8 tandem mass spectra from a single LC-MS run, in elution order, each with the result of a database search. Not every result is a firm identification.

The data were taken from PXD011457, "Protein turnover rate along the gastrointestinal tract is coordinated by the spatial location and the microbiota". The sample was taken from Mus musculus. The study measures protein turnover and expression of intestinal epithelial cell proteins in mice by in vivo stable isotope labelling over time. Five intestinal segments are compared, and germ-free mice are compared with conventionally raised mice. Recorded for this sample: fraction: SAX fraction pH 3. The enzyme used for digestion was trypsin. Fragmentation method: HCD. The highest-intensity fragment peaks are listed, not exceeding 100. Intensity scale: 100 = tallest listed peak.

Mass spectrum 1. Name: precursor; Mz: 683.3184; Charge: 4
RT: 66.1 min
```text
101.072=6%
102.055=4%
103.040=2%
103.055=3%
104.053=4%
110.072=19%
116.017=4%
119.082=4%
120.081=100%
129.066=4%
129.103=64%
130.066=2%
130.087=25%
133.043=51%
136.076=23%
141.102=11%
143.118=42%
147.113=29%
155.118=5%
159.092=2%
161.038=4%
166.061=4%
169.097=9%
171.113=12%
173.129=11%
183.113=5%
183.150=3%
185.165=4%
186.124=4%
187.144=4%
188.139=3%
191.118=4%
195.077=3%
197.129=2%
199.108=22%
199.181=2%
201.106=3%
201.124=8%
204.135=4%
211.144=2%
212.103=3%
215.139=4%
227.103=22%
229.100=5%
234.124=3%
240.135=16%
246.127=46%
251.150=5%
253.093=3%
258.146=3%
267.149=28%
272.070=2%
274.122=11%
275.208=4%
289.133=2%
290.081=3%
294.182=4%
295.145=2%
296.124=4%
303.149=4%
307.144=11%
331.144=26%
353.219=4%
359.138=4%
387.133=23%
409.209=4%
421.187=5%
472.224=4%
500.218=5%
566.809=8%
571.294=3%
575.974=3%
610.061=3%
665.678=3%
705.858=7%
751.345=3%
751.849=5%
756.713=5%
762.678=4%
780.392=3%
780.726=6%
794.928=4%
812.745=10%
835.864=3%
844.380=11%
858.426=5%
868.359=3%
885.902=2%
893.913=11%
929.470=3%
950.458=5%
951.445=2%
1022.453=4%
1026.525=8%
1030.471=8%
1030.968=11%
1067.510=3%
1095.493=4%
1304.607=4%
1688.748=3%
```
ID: GIC(+57.02)IPEC(+57.02)IVGEYREGKGENFNC(+57.02)K picked at isotope +1
Estimated probability: 0.99
Modifications: carbamidomethylation on C3, carbamidomethylation on C7 and carbamidomethylation on C22
Fragment matches:
102.055: imm(E)
120.081: imm(F)
129.103: y1-H2O
130.087: y1-NH3
133.043: imm(C(cam))
136.076: imm(Y)
143.118: a2
147.113: y1
171.113: b2
289.133: y2-H2O
303.149: a3
307.144: y2
331.144: b3
387.133: int(PEC(+57.02))
421.187: y3
500.218: int(C(+57.02)IPE)
751.345: y12^2
751.849: y12^2+i
762.678: y19^3
835.864: y14-NH3^2
844.380: y14^2
868.359: y7
893.913: y15^2
950.458: y16^2
951.445: b17-NH3^2
1030.471: y17^2
1030.968: y17^2+i

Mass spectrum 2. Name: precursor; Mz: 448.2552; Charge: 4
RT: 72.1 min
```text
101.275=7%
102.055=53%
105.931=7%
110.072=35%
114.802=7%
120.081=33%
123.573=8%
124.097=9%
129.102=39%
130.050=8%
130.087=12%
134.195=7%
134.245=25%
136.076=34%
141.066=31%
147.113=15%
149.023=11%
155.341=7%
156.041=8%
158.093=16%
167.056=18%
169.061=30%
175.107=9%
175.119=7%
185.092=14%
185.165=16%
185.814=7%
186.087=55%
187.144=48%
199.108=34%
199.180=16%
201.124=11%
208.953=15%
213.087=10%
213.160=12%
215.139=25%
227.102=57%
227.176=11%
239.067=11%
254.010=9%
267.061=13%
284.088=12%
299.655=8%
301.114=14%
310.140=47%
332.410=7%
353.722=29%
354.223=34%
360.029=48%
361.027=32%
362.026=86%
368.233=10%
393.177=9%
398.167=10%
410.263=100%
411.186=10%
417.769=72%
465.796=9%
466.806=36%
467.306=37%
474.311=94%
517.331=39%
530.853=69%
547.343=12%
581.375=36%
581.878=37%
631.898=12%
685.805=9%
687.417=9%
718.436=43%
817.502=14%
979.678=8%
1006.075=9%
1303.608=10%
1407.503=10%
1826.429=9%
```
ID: NADPETTLLVYLRRK picked at isotope +1
Estimated probability: 0.99
Modifications: none
Fragment matches:
102.055: imm(E)
129.102: y1-H2O
130.087: y1-NH3
136.076: imm(Y)
147.113: y1
158.093: a2
169.061: b2-NH3
186.087: b2
284.088: b3-NH3
301.114: b3
368.233: y5^2
398.167: b4
417.769: y6^2
465.796: y7-NH3^2
474.311: y7^2
530.853: y8^2
581.375: y9^2
581.878: y9^2+i
631.898: y10^2
687.417: y11-H2O^2
718.436: y5-NH3
817.502: y6-NH3

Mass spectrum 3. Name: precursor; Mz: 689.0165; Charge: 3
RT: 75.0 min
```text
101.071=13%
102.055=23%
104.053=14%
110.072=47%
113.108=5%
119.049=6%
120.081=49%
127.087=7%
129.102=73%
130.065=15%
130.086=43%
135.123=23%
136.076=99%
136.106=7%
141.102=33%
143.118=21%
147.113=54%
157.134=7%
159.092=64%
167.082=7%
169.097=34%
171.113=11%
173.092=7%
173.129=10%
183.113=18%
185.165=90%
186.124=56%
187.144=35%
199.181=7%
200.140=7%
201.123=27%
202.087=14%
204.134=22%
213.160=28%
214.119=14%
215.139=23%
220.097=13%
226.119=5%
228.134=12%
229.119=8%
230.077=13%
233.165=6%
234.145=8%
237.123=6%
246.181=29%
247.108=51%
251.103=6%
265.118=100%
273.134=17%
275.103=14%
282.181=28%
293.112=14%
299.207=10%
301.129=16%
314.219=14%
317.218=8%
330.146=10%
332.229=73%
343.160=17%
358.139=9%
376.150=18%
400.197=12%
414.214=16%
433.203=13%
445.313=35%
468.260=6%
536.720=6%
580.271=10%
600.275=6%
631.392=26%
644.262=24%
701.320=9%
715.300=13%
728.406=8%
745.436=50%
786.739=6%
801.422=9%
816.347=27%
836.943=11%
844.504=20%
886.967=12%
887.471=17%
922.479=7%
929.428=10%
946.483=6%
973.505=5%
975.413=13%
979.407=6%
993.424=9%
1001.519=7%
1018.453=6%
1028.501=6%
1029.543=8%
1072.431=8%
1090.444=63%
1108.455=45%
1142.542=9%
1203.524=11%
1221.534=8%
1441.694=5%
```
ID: EYTAGREADDIVNWLK(+57.02)K
Estimated probability: 0.75
Fragment matches:
102.055: a1
129.102: y1-H2O
130.086: y1-NH3
136.076: imm(Y)
147.113: y1
159.092: imm(W)
265.118: a2
275.103: b2-H2O
293.112: b2
314.219: y2-H2O
332.229: y2
376.150: b3-H2O
400.197: int(VNW)
414.214: int(NWL)
445.313: y3
631.392: y4
728.406: y5-NH3
745.436: y5
844.504: y6
886.967: y15^2
887.471: y15^2+i
975.413: b9-H2O
993.424: b9
1090.444: b10-H2O
1108.455: b10
1203.524: b11-H2O
1221.534: b11

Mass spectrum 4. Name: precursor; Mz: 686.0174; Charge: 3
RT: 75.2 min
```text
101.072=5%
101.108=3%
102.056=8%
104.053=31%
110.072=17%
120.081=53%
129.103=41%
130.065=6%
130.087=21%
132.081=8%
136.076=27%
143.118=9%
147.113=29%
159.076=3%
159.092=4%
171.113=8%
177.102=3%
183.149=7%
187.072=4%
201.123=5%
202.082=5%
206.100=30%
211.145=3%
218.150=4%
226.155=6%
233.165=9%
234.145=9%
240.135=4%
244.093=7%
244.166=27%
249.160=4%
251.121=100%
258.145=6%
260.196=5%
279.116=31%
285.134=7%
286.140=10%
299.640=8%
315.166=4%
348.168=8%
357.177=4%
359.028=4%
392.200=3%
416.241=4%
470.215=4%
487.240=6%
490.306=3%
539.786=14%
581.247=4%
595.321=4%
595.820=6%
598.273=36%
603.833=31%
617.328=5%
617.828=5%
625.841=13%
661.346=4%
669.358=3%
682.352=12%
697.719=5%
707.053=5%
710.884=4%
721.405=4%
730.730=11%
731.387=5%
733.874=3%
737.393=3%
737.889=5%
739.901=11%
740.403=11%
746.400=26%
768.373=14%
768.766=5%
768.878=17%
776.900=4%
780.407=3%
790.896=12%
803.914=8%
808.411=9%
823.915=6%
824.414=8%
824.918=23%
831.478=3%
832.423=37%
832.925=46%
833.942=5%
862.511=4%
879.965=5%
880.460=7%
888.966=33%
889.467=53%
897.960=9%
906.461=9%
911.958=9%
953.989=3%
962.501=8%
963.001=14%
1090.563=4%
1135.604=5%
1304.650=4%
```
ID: MFLGDAVDVFEARRTEAK picked at isotope +1
Estimated probability: 0.99
Modifications: none
Fragment matches:
101.108: imm(K)
102.056: imm(E)
104.053: imm(M)
120.081: imm(F)
129.103: y1-H2O
130.087: y1-NH3
147.113: y1
201.123: y2-NH3
218.150: y2
244.093: int(GDA)
251.121: a2
279.116: b2
286.140: int(LGD)
357.177: int(LGDA)
392.200: b3
416.241: y7^2
595.321: y10-NH3^2
595.820: y10-NH3^2+i
603.833: y10^2
661.346: y11^2
710.884: y12^2
737.393: y13-H2O^2
737.889: y13-NH3^2
746.400: y13^2
803.914: y14^2
823.915: y15-NH3^2
824.414: y15-NH3^2+i
831.478: y7
832.423: y15^2
832.925: y15^2+i
879.965: y16-H2O^2
880.460: y16-NH3^2
888.966: y16^2
889.467: y16^2+i
953.989: y17-NH3^2
962.501: y17^2
963.001: y17^2+i
1090.563: y9-NH3
1304.650: y11-NH3

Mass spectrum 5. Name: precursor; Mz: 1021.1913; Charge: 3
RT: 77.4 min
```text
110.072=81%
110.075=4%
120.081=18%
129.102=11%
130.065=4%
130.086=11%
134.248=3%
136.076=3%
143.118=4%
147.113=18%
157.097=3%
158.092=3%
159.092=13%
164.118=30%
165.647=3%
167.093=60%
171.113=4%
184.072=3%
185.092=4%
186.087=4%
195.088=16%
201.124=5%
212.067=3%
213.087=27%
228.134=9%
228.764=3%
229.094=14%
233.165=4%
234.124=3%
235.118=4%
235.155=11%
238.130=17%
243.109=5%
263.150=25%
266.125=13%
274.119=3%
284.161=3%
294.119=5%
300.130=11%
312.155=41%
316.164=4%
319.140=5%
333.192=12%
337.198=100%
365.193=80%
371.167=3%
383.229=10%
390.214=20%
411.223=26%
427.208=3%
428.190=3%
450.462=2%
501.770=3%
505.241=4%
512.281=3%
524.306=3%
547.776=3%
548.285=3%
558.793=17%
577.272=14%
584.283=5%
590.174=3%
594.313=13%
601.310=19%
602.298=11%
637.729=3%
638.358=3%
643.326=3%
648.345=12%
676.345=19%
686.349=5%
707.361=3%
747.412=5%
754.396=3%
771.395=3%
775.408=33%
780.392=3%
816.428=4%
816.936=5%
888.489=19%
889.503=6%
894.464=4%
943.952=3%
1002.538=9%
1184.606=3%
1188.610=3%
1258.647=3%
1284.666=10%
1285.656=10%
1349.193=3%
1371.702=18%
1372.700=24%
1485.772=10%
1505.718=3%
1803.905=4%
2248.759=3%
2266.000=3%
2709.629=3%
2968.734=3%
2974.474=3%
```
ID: VAGHPDVVINNAAGNFISPSERLTPN(+0.98)GWK
Estimated probability: 0.98
Modifications: deamidation on N26
Fragment matches:
110.072: imm(H)
120.081: imm(F)
129.102: y1-H2O
130.086: y1-NH3
143.118: a2
147.113: y1
157.097: int(SP-CO)
158.092: int(NA-CO)
159.092: imm(W)
167.093: int(GH-CO)
171.113: b2
185.092: int(SP)
186.087: int(NA)
195.088: int(GH)
201.124: int(IS)
213.087: int(PD)
228.134: b3
229.094: int(NN)
235.118: int(HP)
243.109: int(AGN)
266.125: int(AGH)
300.130: int(NNA)
312.155: int(PDV)
316.164: y2-NH3
319.140: int(GNF)
333.192: y2
337.198: a4
365.193: b4
371.167: int(NNAA)
390.214: y3
411.223: int(PDVV)
501.770: b10^2
505.241: y4
524.306: int(PDVVI)
558.793: b11^2
577.272: b6
594.313: b12^2
602.298: y5
643.326: y11^2
648.345: a7
676.345: b7
747.412: a8
775.408: b8
780.392: b16-NH3^2
816.428: y7
816.936: y14^2
888.489: b9
1002.538: b10
1184.606: y22-H2O^2
1188.610: y10
1258.647: b13
1285.656: y11
1349.193: y25^2
1372.700: y12
1485.772: y13
1803.905: y16

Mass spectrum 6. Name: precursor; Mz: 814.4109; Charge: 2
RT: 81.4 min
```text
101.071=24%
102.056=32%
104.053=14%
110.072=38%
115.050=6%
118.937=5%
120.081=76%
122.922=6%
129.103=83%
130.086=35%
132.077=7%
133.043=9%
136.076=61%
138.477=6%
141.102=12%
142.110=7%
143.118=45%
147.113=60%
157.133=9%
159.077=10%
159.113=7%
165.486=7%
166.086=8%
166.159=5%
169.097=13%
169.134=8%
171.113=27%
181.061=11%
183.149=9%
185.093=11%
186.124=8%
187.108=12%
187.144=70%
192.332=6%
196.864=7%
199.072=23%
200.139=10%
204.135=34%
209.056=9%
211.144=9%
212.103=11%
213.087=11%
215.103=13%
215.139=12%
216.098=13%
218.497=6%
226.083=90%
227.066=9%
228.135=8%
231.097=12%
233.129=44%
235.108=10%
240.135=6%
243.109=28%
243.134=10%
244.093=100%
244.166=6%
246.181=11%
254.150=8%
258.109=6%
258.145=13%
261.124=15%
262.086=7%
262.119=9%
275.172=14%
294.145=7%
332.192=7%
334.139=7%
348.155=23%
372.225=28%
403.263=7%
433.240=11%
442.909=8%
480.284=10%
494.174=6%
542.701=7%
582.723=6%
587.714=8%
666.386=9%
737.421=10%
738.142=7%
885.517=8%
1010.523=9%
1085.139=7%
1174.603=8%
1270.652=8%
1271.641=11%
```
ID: ENIPYSWASVAYVK picked at isotope +1
Estimated probability: 0.99
Modifications: none
Fragment matches:
102.056: a1
129.103: y1-H2O
130.086: y1-NH3
136.076: imm(Y)
147.113: y1
216.098: a2
226.083: b2-H2O
227.066: b2-NH3
240.135: int(ASV-H2O)
244.093: b2
246.181: y2
258.145: int(ASV)
348.155: int(PYS)
480.284: y4
666.386: y6
737.421: y7
1010.523: y9
1270.652: y11

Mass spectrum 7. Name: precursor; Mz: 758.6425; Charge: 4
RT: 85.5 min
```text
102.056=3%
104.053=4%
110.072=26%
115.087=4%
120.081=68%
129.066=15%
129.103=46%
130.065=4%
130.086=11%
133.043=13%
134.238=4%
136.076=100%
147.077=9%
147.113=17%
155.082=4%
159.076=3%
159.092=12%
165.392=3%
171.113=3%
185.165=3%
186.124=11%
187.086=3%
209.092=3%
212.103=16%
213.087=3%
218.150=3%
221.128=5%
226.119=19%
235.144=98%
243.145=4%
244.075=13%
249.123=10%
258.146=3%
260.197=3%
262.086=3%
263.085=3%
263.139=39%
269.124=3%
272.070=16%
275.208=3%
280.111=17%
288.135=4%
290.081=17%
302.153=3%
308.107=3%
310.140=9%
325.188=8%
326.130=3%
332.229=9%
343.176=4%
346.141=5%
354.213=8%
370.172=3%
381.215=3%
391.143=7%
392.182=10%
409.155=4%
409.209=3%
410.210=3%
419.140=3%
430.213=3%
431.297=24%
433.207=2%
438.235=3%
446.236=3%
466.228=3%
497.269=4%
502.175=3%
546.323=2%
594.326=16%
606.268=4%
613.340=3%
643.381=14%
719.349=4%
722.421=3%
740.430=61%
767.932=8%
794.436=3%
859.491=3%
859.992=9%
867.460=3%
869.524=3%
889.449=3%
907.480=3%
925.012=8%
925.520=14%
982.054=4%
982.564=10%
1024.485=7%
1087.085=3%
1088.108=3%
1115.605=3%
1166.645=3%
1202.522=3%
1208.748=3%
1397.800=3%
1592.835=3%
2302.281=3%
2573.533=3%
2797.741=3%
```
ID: YVEC(+57.02)FTGPNIMALHGMLINKPPDVGKK picked at isotope +2
Estimated probability: 0.99
Modifications: carbamidomethylation on C4
Fragment matches:
102.056: imm(E)
104.053: imm(M)
110.072: imm(H)
120.081: imm(F)
129.103: y1-H2O
130.086: y1-NH3
133.043: imm(C(cam))
136.076: imm(Y)
147.113: y1
155.082: int(GP)
159.076: int(TG)
186.124: int(GK)
212.103: int(PN)
213.087: int(PD)
221.128: int(FT-CO)
235.144: a2
243.145: int(NK)
249.123: int(FT)
262.086: int(EC(+57.02)-CO)
263.139: b2
269.124: int(GPN)
272.070: int(EC(+57.02)-H2O)
275.208: y2
280.111: int(C(+57.02)F-CO)
290.081: int(EC(+57.02))
302.153: int(GML)
308.107: int(C(+57.02)F)
310.140: int(PPD)
325.188: int(PNI)
326.130: int(HGM)
332.229: y3
370.172: int(TGPN)
391.143: int(C(+57.02)FT-H2O)
392.182: b3
409.155: int(C(+57.02)FT)
409.209: int(PPDV)
430.213: int(NIMA)
431.297: y4
438.235: int(KPPD)
466.228: int(PPDVG)
497.269: int(PDVGK)
546.323: y5
594.326: int(PPDVGK)
643.381: y6
722.421: y7-H2O
740.430: y7
859.491: y16^2
859.992: y16^2+i
925.012: y17^2
925.520: y17^2+i
982.564: y9
1024.485: b18^2
1115.605: y21^2
1208.748: y11

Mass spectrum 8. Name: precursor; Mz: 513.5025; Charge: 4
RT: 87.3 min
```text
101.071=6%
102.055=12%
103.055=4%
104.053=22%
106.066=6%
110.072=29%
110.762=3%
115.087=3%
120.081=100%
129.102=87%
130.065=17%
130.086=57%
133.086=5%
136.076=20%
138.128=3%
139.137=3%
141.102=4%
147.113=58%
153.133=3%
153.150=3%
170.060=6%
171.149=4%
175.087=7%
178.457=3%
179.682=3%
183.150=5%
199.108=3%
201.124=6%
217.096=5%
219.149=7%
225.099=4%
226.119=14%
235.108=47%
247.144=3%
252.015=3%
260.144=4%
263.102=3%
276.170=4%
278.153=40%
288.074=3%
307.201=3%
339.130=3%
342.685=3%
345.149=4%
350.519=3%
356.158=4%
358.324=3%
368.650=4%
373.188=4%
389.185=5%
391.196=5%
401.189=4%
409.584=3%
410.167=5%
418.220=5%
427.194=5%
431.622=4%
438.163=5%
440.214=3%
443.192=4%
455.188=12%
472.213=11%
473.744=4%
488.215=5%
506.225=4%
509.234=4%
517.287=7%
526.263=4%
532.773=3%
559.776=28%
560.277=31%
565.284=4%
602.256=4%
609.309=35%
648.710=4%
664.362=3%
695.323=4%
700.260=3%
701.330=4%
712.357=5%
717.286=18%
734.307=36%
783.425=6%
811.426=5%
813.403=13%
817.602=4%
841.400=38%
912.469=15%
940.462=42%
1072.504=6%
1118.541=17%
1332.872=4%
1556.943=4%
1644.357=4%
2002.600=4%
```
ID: DFKDNNVVFNRFFEMK picked at isotope +1
Estimated probability: 0.99
Modifications: none
Fragment matches:
102.055: imm(E)
104.053: imm(M)
120.081: imm(F)
129.102: y1-H2O
130.086: y1-NH3
147.113: y1
219.149: int(VF-CO)
235.108: a2
247.144: int(VF)
260.144: y2-H2O
263.102: b2
276.170: int(FK)
278.153: y2
373.188: b3-H2O
389.185: y3-H2O
391.196: b3
418.220: int(FNR)
472.213: int(KDNN)
488.215: b4-H2O
506.225: b4
517.287: int(VFNR)
559.776: y8^2
560.277: y8^2+i
565.284: int(FNRF)
602.256: b5-H2O
609.309: y9^2
701.330: y5
717.286: b6-NH3
734.307: b6
813.403: b13-H2O^2
1118.541: y8